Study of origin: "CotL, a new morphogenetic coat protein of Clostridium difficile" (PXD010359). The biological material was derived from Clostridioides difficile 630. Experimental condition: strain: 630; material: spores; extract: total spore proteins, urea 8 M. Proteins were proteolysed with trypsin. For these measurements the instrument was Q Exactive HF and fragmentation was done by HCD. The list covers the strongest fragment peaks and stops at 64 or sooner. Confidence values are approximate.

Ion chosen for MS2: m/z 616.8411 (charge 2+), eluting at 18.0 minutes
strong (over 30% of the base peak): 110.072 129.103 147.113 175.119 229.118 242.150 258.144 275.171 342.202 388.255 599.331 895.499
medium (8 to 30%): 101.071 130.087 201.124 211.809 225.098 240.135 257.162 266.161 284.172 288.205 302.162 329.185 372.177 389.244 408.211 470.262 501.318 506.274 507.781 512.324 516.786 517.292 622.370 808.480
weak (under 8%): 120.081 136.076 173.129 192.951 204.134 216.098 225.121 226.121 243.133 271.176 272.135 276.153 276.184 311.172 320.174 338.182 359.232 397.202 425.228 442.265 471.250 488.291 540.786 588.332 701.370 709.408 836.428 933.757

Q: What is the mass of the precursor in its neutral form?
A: 1231.668 Da, the result of (m/z minus 1.00728) times 2.

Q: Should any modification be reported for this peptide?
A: No, none to report.

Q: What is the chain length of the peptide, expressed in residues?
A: A total of 11 residues.

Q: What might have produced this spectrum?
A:
#1 LSHSVSPQIHK	0.99

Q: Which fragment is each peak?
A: 101.071 (imm(Q)); 110.072 (imm(H)); 129.103 (y(1)-H2O+); 130.087 (y(1)-NH3+); 147.113 (y(1)+); 173.129 (a(2)+); 201.124 (b(2)+); 266.161 (y(2)-H2O+); 284.172 (y(2)+); 320.174 (b(3)-H2O+); 338.182 (b(3)+); 506.274 (b(5)-H2O+); 507.781 (y(9)-H2O++); 516.786 (y(9)++); 517.292 (y(9)++ 13C); 622.370 (y(5)+); 709.408 (y(6)+); 808.480 (y(7)+); 836.428 (b(8)+); 895.499 (y(8)+)

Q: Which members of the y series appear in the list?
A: y1, y2, y5, y6, y7, y8 and y9.

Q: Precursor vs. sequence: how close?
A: Since the calculated m/z is 616.8409, the error works out to +0.3 ppm.